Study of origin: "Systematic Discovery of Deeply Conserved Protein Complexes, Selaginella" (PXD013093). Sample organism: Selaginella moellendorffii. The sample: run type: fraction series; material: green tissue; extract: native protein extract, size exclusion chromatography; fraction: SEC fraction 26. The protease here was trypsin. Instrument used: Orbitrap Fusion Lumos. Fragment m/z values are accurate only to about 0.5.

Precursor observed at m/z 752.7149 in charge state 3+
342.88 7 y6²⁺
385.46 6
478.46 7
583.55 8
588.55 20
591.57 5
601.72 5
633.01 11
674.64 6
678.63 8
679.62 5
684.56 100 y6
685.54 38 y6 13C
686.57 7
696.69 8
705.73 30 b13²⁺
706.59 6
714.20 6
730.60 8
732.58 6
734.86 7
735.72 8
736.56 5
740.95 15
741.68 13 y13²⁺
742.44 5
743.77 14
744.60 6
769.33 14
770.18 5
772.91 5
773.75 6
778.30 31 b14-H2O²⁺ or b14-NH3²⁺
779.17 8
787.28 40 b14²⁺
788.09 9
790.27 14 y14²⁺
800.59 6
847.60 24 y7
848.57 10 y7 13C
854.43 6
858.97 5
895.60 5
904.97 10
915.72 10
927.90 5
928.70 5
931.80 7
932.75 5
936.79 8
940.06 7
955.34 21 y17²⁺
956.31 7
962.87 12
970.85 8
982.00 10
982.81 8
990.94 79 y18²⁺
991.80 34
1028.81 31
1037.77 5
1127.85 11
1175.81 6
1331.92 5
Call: YLATTKPGVSSNW(kyn)YPSDPLR
Estimated probability: 85%
Modifications: oxidation to kynurenine on W13
Intensity explained: 48%
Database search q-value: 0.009